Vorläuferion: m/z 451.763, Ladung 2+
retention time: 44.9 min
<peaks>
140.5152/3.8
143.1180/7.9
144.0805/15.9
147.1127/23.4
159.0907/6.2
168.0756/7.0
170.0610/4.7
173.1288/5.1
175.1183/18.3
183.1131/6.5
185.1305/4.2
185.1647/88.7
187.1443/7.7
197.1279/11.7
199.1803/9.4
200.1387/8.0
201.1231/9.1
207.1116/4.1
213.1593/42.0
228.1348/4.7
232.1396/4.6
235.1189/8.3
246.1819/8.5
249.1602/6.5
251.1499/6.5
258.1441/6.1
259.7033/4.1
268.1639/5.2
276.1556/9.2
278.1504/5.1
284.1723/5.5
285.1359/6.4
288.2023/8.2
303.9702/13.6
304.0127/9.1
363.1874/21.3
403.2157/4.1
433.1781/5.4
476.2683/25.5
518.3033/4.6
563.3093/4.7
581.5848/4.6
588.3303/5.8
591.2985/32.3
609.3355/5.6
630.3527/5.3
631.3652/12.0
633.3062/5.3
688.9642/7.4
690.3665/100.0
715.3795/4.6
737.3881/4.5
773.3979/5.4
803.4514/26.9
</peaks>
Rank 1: VLVDISEK (very strong, 99%)
Molecular formula: C40H71N9O14
Monoisotopic mass: 901.5120 Da
Explained intensity: 58%
Cleavages seen: 7 of 7
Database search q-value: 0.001
Protein match: Phosphoacetylglucosamine mutase (PGM3, A0A3Q1LUV2)
What each peak is:
147.1127	y1
276.1556	y2
363.1874	y3
476.2683	y4
591.2985	y5
690.3665	y6
803.4514	y7
213.1593	b2
258.1441	y2-18
185.1647	a2
173.1288	internal IS-28
183.1131	internal IS-18
201.1231	internal IS

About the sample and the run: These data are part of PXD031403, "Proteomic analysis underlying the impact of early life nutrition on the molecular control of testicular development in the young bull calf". Sample origin: Bos taurus. Conditions of this sample: material: testes parenchyma. Protein cleavage by trypsin. Instrument: Q Exactive (fragmentation by HCD).